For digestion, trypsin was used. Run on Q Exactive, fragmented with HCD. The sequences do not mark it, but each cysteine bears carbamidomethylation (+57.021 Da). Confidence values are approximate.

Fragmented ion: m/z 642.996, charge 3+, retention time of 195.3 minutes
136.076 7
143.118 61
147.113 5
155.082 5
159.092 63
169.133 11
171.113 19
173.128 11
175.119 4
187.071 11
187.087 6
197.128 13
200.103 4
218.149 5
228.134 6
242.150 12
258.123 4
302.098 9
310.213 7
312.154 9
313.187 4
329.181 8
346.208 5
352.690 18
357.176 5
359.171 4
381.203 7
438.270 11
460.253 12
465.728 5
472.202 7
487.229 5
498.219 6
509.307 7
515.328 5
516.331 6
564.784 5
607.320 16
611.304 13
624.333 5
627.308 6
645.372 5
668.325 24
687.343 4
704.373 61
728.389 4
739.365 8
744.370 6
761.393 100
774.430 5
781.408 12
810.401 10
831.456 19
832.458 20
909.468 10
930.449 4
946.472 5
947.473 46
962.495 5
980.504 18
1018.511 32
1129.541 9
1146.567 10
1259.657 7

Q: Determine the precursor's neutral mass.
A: Computed: 1925.966 Da. Method: (m/z − 1.00728) × 3.

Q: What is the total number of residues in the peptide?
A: 18 residues in total.

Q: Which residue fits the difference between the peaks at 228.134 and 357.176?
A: Gap of 129.042 observed, consistent with residue mass 129.043 for glutamate (E).

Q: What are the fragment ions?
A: 147.113 [y1 +K] | 218.149 [y2 +A] | 346.208 [y3 +Q] | 460.253 [y4 +N] | 607.320 [y5 +F] | 704.373 [y6 +P] | 352.690 [y6²⁺] | 761.393 [y7 +G] | 381.203 [y7²⁺] | 947.473 [y8 +W] | 1018.511 [y9 +A] | 1146.567 [y10 +Q] | 1259.657 [y11 +L] | 728.389 [y13²⁺ +PV] | 171.113 [b2 +GI] | 228.134 [b3 +G] | 357.176 [b4 +E] | 472.202 [b5 +D] | 668.325 [b7 +PV] | 781.408 [b8 +L] | 909.468 [b9 +Q] | 980.504 [b10 +A] | 329.181 [y3-NH3] | 687.343 [y6-NH3] | 744.370 [y7-NH3] | 930.449 [y8-NH3] | 465.728 [y8-NH3²⁺] | 1129.541 [y10-NH3] | 962.495 [b10-H2O] | 143.118 [a2] | 155.082 [int(GP)] | 169.133 [int(PV-CO)] | 187.071 [int(GE)] | 197.128 [int(PV)] | 200.103 [int(QA)] | 242.150 [int(LQ)] | 258.123 [int(AW)] | 302.098 [int(GED)] | 310.213 [int(PVL)] | 312.154 [int(DPV)] | 313.187 [int(LQA)] | 359.171 [int(PFN)] | 438.270 [int(PVLQ)] | 487.229 [int(PFNQ)] | 509.307 [int(PVLQA)] | 159.092 [imm. W]

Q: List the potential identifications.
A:
1) GIGEDPVLQAWGPFNQAK (99%)

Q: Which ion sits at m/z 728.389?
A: Ion y13²⁺ is the peak at m/z 728.389: the last 13 residues (PVLQAWGPFNQAK), charge 2+.